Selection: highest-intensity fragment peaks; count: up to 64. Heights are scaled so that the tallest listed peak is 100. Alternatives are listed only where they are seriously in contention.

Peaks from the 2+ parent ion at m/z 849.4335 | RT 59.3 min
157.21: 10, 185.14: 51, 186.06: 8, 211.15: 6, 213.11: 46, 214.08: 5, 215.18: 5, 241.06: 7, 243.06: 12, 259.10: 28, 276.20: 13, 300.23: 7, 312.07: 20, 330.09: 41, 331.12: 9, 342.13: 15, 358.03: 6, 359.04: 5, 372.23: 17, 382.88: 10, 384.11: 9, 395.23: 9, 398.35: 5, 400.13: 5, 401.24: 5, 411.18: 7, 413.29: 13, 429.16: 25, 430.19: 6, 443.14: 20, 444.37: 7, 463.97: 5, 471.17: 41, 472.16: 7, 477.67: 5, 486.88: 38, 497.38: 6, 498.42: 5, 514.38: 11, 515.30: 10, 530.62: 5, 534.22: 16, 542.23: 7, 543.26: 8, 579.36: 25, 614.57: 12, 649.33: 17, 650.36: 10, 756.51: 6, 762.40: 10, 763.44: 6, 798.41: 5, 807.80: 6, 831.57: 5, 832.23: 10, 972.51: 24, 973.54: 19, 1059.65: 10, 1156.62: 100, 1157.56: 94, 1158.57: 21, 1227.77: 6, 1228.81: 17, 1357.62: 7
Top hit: VIEEAPSPLLDEETR
Confidence in the match: very high
Mods: none
Theoretical neutral mass: 1696.8519 Da
Backbone bonds with an ion: 10 of 14
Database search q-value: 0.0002
Precursor neutral mass: 1696.852 Da
Order not shown by the fragments: V1-I2, P8-L9, T14-R15
What each peak is: 276.20 -> y2 +TR, 534.22 -> y4 +EE, 649.33 -> y5 +D, 762.40 -> y6 +L, 972.51 -> y8 +PL, 486.88 -> y8²⁺, 1059.65 -> y9 +S, 1156.62 -> y10 +P, 614.57 -> y11²⁺ +A, 213.11 -> b2 +VI, 342.13 -> b3 +E, 471.17 -> b4 +E, 542.23 -> b5 +A, 259.10 -> y2-NH3, 185.14 -> a2, 472.16 -> b4+i, 763.44 -> y6+i, 973.54 -> y8+i

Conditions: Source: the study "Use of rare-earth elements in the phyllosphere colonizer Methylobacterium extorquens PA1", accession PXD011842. Organism: Methylorubrum extorquens PA1. Experimental condition: strain: PA1; material: bacterial cells. For digestion, trypsin was used. Acquisition details: instrument Orbitrap Fusion, fragmentation HCD. Fragment m/z values are accurate only to about 0.5.